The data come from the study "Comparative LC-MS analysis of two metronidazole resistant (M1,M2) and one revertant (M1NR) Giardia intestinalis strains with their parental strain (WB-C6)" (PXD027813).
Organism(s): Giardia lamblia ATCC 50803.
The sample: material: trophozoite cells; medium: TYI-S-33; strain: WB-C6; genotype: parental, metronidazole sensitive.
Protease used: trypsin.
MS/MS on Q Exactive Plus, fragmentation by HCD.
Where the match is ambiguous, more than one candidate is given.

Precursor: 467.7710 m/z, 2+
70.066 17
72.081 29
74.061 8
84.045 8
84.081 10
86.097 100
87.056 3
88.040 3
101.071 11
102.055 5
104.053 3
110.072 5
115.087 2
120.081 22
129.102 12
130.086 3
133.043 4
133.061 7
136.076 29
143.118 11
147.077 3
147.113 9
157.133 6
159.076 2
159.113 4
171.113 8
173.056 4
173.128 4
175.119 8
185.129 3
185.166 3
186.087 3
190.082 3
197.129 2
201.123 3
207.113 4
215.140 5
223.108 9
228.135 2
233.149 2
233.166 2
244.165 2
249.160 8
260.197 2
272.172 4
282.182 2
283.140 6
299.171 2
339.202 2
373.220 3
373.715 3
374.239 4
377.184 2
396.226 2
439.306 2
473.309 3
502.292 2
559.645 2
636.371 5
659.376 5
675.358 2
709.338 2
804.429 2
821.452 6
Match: LGQYVNIK, probability 99%
Mods: none
Elemental formula: C43H71N11O12
Mass error: -1.0 ppm
Cleavages seen: 7 of 7
Protein's organism: Giardia intestinalis
Observed mass: 933.527 Da
Order not fixed by the main ion series: none
Peak annotations: 72.081 immonium V, 84.045 immonium Q-NH3, 84.081 immonium K-NH3, 86.097 immonium L/I, 87.056 immonium N, 101.071 immonium Q, 129.102 y1-H2O+, 130.086 y1-NH3+, 136.076 immonium Y, 143.118 a2+, 147.113 y1+, 171.113 b2+, 186.087 int. GQ, 228.135 int. NI, 260.197 y2+, 299.171 b3+, 374.239 y3+, 377.184 int. YVN, 473.309 y4+, 636.371 y5+, 804.429 y7-NH3+, 821.452 y7+